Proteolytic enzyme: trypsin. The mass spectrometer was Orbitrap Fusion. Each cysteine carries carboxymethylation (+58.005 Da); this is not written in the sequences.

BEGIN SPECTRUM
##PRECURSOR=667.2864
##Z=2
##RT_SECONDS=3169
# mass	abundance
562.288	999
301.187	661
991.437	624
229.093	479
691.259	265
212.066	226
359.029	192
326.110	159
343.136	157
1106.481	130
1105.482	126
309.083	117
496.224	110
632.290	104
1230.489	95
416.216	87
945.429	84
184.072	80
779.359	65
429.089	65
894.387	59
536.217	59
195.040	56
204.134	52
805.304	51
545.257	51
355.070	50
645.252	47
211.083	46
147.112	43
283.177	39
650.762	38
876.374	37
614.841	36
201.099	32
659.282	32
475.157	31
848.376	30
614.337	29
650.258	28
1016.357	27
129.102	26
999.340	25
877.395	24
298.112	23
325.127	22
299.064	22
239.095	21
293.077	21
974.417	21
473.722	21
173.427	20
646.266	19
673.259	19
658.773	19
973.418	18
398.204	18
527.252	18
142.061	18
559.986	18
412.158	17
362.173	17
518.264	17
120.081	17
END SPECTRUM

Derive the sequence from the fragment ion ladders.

Precursor m/z 667.2864 at 2+ works out to 1332.558 Da neutral mass.

Beginning at water plus a proton (19.018), read the y ions from the C-terminus:
y1 147.112: +128.094 = K
y2 204.134: +57.022 = G
y3 301.187: +97.053 = P
y4 416.216: +115.029 = D
y5 545.257: +129.041 = E
y6 632.290: +87.033 = S
y7 779.359: +147.069 = F
y8 894.387: +115.028 = a gap consistent with D
y9 991.437: +97.050 = P
y10 1105.482: +114.045 = N
Last y ion to MH+: 228.08 = a gap that fits M + P, or N + N (order open)

b fragments, read from the N-terminus, starting with one proton (1.007):
b2 229.093: +228.086 = a gap that fits M + P, or N + N (order open)
b3 343.136: +114.043 = N

Combined: (228.086 Da)NP(115.028 Da)FSEDPGK. These steps give only the mass of each gap.

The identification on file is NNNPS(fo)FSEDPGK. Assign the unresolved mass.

The gap of 228.086 is NN, calculated 228.086.
The gap of 115.028 is S(fo), calculated 115.027.
Total: 1332.558 Da calculated, 1332.558 Da from the precursor.

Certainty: 90%
Labelled peaks: 147.112 is y1, 204.134 is y2, 301.187 is y3, 416.216 is y4, 545.257 is y5, 632.290 is y6, 779.359 is y7, 894.387 is y8, 991.437 is y9, 496.224 is y9++, 1105.482 is y10, 229.093 is b2, 343.136 is b3, 129.102 is y1-H2O, 283.177 is y3-H2O, 398.204 is y4-H2O, 527.252 is y5-H2O, 876.374 is y8-H2O, 973.418 is y9-H2O, 974.417 is y9-NH3, 211.083 is b2-H2O, 212.066 is b2-NH3, 325.127 is b3-H2O, 326.110 is b3-NH3, 1016.357 is b9-NH3, 201.099 is a2, 658.773 is parent-NH3++, 691.259 is int PS(fo)FSED, 120.081 is imm F, 1106.481 is y10 iso1